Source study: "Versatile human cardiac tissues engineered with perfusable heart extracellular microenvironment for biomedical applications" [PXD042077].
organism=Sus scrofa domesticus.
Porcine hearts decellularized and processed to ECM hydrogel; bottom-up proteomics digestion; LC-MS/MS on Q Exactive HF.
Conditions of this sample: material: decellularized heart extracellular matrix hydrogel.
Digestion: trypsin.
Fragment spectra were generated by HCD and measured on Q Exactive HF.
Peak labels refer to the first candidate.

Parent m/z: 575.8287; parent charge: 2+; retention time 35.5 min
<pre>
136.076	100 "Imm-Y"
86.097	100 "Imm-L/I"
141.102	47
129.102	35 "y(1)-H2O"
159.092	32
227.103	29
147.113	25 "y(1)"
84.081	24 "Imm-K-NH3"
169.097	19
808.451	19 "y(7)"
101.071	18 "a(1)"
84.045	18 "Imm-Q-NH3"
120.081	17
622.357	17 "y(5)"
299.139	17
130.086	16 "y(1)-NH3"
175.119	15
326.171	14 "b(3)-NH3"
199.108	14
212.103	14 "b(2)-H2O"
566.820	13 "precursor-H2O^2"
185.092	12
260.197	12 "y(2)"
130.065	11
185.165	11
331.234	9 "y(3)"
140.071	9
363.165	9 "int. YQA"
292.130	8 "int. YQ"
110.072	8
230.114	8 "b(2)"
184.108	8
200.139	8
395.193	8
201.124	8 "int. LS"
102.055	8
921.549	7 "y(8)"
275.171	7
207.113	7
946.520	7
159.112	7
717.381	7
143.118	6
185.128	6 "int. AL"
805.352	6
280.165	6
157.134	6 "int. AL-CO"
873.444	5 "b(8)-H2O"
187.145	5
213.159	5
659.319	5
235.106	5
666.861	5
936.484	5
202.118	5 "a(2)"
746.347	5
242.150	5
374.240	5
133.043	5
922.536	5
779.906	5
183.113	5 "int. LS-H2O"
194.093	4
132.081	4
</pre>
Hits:
1. QTLSVYQALK: 99%
Modified residues: none | Intensity explained: 56% | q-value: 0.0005